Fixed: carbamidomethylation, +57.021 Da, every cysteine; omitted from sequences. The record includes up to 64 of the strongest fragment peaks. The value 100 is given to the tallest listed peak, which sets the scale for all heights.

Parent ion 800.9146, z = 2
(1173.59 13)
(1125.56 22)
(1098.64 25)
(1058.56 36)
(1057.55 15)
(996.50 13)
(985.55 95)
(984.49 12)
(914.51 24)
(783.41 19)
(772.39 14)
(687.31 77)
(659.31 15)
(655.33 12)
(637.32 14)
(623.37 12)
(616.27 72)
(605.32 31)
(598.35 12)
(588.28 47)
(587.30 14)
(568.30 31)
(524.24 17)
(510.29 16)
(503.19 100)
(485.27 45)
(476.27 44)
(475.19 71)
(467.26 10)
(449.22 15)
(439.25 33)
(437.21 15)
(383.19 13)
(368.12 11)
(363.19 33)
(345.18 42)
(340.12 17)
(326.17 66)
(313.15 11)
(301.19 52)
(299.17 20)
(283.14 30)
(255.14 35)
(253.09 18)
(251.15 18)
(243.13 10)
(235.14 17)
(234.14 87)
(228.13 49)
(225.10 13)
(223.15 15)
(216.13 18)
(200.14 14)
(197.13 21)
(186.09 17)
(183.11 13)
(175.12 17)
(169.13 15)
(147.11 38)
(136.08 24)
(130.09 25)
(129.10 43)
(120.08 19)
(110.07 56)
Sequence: YSDHIALPVEIESK
Confidence: very strong
Could also be: n/a
Precursor mass error: +0.1 ppm | Matched intensity: 70% | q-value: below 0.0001 | Measured neutral mass: 1599.815 Da
Explained peaks: 503.19 [b4], 985.55 [y9], 234.14 [y2], 687.31 [b6], 616.27 [b5], 475.19 [a4], 326.17 [internal PVE], 110.07 [immonium H], 588.28 [a5], 476.27 [y4], 129.10 [y1-H2O], 345.18 [y3-H2O], 147.11 [y1], 439.25 [internal LPVE], 363.19 [y3], 568.30 [internal PVEIE], 605.32 [y5], 130.09 [y1-NH3], 1098.64 [y10], 136.08 [immonium Y], 914.51 [y8], 1125.56 [b10], 197.13 [internal PV], 251.15 [internal HI], 216.13 [y2-H2O], 253.09 [internal DH], 340.12 [internal SDH], 449.22 [b8^2+], 223.15 [internal HI-CO], 169.13 [internal PV-CO], 659.31 [a6], 587.30 [y5-H2O], 225.10 [internal DH-CO], 996.50 [b9], 655.33 [internal PVEIES], 243.13 [internal EI]

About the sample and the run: enzyme=trypsin. Measured on Q Exactive (HCD).